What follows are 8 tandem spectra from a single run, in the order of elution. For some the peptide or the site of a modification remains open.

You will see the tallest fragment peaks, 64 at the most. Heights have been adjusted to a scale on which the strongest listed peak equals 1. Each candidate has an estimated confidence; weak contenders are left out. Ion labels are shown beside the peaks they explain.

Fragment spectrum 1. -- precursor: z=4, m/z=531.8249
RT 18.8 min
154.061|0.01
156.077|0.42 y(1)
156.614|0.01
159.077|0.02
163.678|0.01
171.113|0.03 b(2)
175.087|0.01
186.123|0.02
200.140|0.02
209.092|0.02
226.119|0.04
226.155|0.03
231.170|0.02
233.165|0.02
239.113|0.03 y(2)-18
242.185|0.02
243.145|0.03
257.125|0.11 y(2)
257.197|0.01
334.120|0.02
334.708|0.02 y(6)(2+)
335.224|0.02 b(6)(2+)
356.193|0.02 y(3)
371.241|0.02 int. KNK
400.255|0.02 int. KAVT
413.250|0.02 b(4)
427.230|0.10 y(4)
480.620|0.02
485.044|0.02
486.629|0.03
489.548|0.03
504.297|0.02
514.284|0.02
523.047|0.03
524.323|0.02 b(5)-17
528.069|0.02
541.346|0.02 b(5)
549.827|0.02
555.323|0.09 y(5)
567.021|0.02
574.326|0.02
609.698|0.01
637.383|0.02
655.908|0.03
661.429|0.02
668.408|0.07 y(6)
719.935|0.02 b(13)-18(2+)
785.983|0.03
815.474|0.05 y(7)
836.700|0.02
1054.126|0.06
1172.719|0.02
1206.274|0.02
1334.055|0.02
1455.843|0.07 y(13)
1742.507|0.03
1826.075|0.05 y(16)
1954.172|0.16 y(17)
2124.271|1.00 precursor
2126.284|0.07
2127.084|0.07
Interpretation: GLKNKKGAKQQKFIKAVTH (very strong)
Matched intensity: 71% | Backbone bonds with an ion: 12 of 18 | Organism: Homo sapiens | Order not fixed by the main ion series: G1-L2, G7-K12

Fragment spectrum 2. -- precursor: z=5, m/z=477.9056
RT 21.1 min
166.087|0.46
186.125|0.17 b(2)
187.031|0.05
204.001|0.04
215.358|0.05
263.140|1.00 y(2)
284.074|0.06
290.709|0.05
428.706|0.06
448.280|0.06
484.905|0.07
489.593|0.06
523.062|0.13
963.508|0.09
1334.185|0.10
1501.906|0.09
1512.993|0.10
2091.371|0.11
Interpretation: GKGKVIKLLKEKFHFKKIIM (weak)

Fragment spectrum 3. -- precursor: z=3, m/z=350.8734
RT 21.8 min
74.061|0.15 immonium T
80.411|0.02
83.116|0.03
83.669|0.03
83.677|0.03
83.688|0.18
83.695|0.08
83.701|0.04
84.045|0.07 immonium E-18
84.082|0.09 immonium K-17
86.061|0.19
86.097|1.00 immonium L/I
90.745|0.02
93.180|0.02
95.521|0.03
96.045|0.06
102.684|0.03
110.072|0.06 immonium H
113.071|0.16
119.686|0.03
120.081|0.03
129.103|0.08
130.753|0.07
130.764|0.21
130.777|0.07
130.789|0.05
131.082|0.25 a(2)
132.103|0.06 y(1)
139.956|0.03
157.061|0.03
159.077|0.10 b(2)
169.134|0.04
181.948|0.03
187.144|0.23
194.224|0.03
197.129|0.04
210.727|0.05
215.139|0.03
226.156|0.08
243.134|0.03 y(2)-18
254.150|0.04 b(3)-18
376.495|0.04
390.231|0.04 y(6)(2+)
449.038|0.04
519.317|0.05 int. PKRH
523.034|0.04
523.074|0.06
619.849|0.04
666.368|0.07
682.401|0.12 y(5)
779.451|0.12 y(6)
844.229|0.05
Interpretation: GTIPKRHEL (moderate)

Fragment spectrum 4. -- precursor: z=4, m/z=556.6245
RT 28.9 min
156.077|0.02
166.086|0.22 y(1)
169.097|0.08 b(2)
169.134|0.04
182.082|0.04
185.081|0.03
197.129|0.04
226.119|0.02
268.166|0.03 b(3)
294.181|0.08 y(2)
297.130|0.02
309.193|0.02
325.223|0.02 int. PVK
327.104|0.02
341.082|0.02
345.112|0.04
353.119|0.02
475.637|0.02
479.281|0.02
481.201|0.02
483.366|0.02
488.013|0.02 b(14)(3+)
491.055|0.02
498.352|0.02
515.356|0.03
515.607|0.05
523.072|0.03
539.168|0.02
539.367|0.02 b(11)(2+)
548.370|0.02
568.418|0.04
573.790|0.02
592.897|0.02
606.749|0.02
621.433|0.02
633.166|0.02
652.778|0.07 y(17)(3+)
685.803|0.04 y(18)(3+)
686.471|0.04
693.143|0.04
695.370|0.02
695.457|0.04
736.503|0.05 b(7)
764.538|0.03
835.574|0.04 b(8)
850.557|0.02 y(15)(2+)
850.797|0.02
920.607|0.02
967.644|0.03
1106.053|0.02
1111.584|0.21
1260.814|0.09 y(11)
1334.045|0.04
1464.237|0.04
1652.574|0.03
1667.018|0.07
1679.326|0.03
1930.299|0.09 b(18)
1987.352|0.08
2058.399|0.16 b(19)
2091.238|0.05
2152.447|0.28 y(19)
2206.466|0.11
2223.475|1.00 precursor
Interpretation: APVKKLVVKGGKKKKQVLKF (very strong)
Matched intensity: 59% | Backbone bonds with an ion: 11 of 19 | Organism: Homo sapiens | Order not fixed by the main ion series: L6-V7, K15-L18

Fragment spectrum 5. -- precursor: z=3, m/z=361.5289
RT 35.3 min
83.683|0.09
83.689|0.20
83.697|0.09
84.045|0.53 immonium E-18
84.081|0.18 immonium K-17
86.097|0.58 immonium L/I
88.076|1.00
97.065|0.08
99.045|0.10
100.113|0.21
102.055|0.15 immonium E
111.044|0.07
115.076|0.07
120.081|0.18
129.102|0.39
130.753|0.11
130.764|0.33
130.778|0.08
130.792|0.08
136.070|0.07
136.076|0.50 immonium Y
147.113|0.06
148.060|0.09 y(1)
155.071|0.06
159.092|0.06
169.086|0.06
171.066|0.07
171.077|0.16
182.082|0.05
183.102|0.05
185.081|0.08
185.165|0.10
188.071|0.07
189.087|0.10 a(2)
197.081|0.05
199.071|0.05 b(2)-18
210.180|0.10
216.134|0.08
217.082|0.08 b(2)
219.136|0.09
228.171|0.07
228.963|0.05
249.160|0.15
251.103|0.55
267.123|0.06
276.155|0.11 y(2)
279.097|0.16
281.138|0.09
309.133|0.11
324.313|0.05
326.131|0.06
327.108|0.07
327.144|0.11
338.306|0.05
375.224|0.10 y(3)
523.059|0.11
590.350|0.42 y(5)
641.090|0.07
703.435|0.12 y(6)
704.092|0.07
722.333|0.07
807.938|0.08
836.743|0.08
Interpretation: TDYISKVKE (very strong)
Matched intensity: 32% | Backbone bonds with an ion: 6 of 8 | Organism: Homo sapiens | Order not fixed by the main ion series: T1-D2, S5-K6

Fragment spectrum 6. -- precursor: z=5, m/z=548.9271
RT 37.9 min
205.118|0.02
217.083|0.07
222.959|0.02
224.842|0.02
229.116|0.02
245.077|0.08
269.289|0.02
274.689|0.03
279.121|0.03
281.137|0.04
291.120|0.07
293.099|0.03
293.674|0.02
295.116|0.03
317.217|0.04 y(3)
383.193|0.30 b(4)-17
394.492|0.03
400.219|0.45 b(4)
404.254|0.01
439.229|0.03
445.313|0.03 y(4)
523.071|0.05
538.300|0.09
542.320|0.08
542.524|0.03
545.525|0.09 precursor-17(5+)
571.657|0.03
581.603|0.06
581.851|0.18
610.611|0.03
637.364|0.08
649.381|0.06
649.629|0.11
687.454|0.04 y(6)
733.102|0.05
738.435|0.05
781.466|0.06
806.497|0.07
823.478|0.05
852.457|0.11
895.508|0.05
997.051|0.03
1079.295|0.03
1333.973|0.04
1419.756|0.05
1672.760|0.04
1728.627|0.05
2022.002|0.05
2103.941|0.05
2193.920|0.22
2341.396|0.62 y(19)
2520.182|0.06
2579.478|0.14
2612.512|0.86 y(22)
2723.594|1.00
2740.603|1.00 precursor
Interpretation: KGVDPKFLRNMRFAKKHNKKGLK (weak)

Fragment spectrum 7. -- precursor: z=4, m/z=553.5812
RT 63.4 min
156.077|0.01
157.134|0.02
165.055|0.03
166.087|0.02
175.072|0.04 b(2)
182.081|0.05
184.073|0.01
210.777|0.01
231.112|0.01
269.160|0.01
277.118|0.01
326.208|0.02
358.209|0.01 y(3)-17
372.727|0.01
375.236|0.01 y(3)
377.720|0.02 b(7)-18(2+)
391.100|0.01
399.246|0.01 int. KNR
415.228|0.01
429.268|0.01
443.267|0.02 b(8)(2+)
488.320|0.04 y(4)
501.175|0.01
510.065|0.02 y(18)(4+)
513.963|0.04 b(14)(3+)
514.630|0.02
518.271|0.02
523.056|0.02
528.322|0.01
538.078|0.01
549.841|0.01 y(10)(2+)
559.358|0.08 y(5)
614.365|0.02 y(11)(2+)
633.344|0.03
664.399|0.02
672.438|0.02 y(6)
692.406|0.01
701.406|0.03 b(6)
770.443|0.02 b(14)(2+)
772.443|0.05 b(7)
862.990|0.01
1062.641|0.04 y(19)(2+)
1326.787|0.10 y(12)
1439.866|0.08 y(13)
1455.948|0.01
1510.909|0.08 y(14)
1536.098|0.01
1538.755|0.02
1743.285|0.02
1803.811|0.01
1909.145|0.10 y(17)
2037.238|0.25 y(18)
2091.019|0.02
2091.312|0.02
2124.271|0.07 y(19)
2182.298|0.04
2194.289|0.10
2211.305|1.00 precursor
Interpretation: SSKNRKAIVERAAQLAIRVT (very strong)
Matched intensity: 76% | Backbone bonds with an ion: 12 of 19 | Organism: Homo sapiens | Order not fixed by the main ion series: N4-K6, R11-Q14, R18-T20

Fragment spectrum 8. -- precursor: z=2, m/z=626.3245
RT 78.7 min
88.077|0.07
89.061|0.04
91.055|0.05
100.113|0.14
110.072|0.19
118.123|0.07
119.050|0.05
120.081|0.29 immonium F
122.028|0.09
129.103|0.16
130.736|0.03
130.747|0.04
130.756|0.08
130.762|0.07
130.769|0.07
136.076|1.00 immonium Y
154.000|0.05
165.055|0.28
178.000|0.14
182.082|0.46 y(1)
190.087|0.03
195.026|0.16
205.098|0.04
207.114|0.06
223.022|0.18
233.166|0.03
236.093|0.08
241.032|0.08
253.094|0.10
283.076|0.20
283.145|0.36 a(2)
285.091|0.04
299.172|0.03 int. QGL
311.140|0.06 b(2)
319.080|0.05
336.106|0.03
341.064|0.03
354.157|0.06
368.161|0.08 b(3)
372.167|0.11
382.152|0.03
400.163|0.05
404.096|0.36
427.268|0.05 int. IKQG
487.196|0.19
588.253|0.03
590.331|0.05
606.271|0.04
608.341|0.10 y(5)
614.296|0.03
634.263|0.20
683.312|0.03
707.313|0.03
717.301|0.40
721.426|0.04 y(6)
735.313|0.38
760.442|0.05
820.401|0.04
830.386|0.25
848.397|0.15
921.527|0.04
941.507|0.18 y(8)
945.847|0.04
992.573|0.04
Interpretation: YFGYIKQGLY (very strong)
Matched intensity: 33% | Backbone bonds with an ion: 5 of 9 | Organism: Homo sapiens | Order not fixed by the main ion series: Y1-F2, K6-L9

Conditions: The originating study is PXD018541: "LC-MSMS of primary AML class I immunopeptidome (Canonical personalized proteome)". Origin (species): Homo sapiens. The study sought tumor-specific antigens for an anti-leukemia vaccine by deep profiling of MHC class I-presented peptides from primary acute myeloid leukemia samples of 19 patients. Immunopeptidomes were searched against personalized canonical proteomes derived from each patient's RNA sequencing. One patient sample was expanded as a xenograft tumor in immunodeficient mice. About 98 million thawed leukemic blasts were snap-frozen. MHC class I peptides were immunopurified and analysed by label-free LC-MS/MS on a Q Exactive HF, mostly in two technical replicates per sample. Recorded for this sample: material: leukemic blasts; clinical group: acute myeloid leukemia; extract: MHC class I peptides. These are peptides measured without any protease digest. Data were collected on Q Exactive HF.